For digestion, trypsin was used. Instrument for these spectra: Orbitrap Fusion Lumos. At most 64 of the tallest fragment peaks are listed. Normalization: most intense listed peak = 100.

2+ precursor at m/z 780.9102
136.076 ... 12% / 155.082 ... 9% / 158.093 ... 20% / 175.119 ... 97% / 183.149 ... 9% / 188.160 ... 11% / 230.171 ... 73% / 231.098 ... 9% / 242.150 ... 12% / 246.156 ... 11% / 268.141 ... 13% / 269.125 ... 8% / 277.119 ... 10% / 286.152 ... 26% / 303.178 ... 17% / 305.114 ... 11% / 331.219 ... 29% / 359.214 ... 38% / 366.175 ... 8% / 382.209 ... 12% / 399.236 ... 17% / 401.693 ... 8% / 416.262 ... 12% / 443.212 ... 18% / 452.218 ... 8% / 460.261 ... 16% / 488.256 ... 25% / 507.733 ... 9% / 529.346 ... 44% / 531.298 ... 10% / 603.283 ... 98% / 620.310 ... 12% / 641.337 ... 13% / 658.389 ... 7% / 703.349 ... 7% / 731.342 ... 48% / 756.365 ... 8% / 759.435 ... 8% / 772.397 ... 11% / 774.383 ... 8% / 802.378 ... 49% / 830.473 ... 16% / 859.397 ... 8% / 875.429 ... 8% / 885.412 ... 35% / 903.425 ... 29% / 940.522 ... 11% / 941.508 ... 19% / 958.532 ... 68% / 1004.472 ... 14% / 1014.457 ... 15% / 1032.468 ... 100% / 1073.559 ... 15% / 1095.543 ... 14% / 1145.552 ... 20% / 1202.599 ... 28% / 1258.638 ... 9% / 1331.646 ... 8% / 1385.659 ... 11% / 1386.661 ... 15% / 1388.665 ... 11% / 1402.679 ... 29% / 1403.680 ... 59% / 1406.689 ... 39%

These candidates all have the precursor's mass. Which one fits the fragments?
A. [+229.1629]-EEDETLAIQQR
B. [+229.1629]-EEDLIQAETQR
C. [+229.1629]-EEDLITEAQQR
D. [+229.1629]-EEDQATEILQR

Result: D, [+229.1629]-EEDQATEILQR. Matching the b and y ions to the spectrum gives 9 for A, 9 for B, 9 for C and 19 for D.

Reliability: confident, 99%
What each peak is:
158.093  y1-NH3+
175.119  y1+
230.171  tag ion
231.098  int. TE
242.150  int. LQ
286.152  y2-NH3+
303.178  y2+
331.219  a1+
359.214  b1+
399.236  y3-NH3+
416.262  y3+
460.261  a2+
488.256  b2+
529.346  y4+
603.283  b3+
658.389  y5+
703.349  a4+
731.342  b4+
759.435  y6+
772.397  precursor-NH3++
774.383  a5+
802.378  b5+
830.473  y7+
875.429  a6+
885.412  b6-H2O+
903.425  b6+
940.522  y8-H2O+
941.508  y8-NH3+
958.532  y8+
1004.472  a7+
1014.457  b7-H2O+
1032.468  b7+
1073.559  y9+
1145.552  b8+
1202.599  y10+
1258.638  b9+